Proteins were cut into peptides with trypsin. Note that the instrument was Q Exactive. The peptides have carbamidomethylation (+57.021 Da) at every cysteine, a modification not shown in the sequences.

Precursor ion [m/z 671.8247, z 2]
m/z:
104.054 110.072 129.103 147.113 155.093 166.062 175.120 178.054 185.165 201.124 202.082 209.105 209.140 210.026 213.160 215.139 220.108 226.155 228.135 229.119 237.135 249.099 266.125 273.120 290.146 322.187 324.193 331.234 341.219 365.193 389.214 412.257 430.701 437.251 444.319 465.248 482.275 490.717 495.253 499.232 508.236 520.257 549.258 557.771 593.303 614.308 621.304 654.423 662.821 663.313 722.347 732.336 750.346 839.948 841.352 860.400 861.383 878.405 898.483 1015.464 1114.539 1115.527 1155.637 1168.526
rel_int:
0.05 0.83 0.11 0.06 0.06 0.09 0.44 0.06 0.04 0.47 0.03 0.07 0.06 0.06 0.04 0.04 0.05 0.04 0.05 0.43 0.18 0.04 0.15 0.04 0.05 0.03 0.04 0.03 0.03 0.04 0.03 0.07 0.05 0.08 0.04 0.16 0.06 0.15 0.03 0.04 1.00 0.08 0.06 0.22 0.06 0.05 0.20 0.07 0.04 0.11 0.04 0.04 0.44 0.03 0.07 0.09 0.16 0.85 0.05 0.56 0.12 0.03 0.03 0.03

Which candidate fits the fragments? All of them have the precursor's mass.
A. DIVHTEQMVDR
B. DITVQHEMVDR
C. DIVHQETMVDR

Candidate C.

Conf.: 0.99
Identified fragments:
ion	m/z
y8++	508.236
y7+	878.405
imm H	110.072
y8+	1015.464
a2+	201.124
y6+	750.346
y1+	175.120
b2+	229.119
y9++	557.771
y5+	621.304
int VH	237.135
b4+	465.248
y7-NH3+	861.383
int HQ	266.125
y9+	1114.539
parent-NH3++	663.313
y7-H2O+	860.400
y4+	520.257
a4+	437.251
b5+	593.303
int VH-CO	209.140
y9-NH3++	549.258
y2+	290.146
y10++	614.308
y7-H2O++	430.701
imm M	104.054
int IV	213.160
int VHQ	365.193
int IV-CO	185.165
parent-H2O++	662.821
b6+	722.347
y6-H2O+	732.336
y2-NH3+	273.120
y8-H2O++	499.232
y3+	389.214
b10+	1168.526